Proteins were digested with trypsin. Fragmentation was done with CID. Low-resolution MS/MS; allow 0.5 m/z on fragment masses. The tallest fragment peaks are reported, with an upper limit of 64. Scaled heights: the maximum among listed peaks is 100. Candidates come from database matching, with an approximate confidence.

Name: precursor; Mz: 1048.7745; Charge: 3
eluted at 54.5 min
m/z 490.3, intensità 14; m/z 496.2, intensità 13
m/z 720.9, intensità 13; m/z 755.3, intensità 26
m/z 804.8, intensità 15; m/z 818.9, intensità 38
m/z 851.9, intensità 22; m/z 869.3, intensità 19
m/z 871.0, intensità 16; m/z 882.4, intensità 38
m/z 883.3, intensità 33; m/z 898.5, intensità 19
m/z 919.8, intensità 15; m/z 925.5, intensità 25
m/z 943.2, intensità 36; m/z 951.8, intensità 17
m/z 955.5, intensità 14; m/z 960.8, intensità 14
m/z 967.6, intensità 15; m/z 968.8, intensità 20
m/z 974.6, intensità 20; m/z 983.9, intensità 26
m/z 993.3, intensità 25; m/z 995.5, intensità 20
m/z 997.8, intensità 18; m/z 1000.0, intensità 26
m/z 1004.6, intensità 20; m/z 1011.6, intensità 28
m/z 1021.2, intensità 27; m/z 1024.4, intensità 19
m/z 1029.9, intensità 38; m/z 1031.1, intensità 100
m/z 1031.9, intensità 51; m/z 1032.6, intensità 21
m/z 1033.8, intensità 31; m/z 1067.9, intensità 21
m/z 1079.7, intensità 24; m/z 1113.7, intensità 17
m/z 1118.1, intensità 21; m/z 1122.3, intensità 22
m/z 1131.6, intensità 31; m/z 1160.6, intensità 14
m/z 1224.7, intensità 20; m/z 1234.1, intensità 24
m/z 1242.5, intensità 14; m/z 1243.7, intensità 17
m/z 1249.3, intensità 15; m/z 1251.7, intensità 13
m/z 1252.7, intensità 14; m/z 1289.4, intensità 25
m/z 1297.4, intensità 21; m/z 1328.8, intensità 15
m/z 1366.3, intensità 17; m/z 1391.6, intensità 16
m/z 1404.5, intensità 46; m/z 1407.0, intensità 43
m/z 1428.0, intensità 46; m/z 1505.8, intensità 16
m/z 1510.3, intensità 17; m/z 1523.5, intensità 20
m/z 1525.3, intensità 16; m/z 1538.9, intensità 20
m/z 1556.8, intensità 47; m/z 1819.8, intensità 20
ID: VDHTDAEN[+0.9840]PVVTDEITYMTADEEDN[+0.9840]YR (0.55); or VDHTDAEN[+0.9840]PVVTDEITYMTADEEDNYR selected as M+1 (0.05)
Either deamidation, or the instrument picked a heavier isotope.
Fragment annotation, assuming the first:
983.9 → y16^2
1033.8 → y17^2
1131.6 → y19^2
818.9 → b15^2
869.3 → b16^2
1224.7 → b22^2
1404.5 → b25^2
1024.4 → y17-H2O^2
1289.4 → y22^2 or b23^2
1523.5 → b14 or y26^2